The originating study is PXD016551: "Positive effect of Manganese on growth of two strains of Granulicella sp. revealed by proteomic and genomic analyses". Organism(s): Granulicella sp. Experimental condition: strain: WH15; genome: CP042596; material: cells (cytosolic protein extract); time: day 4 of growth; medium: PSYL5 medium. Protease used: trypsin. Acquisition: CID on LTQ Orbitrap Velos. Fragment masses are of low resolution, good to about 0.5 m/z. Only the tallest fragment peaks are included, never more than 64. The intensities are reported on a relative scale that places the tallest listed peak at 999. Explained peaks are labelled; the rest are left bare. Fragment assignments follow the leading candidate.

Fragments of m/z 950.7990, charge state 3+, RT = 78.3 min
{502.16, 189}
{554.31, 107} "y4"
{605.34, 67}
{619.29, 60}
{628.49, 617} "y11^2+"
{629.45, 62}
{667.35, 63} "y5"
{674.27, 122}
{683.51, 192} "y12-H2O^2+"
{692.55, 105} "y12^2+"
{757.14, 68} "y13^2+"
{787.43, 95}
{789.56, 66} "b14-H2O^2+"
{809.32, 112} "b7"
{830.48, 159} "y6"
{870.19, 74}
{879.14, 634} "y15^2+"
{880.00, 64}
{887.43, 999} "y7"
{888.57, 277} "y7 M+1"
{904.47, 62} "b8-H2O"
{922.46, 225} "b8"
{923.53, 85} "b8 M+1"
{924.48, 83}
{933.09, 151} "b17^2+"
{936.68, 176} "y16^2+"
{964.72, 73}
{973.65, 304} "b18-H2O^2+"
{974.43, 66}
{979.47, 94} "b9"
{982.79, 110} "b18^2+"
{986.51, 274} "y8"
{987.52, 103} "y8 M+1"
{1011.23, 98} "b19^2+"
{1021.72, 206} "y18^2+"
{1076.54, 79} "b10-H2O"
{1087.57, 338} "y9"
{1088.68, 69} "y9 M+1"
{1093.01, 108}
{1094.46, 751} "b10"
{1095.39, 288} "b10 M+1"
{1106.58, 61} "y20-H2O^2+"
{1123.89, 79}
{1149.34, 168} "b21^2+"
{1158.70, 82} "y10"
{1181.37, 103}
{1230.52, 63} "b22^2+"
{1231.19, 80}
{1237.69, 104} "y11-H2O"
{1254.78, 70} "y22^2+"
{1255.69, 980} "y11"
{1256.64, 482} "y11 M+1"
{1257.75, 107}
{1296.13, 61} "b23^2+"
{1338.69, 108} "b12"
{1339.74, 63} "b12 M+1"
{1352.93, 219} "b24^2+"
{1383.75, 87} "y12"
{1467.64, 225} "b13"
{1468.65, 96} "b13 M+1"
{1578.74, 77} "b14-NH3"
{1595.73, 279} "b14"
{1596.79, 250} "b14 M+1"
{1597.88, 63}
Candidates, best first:
#1 TQLYDGMLGDPFEQPATVGYIYMLK [0.99]
Mods: none
Elemental formula: C131H196N28O39S2
Precursor error: +3.4 ppm
Matched intensity: 87%
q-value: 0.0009
Stretches of unproven order: T1-L3, Y4-M7, P11-F12